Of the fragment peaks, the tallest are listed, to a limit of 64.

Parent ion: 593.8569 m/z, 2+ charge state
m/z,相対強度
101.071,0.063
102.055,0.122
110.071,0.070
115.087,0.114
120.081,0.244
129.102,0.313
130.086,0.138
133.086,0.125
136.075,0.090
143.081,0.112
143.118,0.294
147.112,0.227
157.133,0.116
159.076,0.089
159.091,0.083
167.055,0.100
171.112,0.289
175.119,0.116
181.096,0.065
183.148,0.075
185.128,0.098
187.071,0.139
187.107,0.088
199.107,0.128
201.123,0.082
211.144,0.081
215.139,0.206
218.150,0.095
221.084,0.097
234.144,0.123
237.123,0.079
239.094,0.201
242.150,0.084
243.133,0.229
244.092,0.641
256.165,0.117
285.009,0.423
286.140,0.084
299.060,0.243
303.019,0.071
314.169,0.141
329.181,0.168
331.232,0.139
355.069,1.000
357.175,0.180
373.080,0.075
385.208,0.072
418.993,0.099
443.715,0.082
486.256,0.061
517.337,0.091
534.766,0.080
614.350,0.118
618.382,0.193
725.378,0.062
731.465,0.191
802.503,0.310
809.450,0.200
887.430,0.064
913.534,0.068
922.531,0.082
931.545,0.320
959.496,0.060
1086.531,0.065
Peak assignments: no assignments
Best match: no confident match

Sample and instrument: The proteins were cleaved with trypsin. Note that the instrument was Q Exactive HF.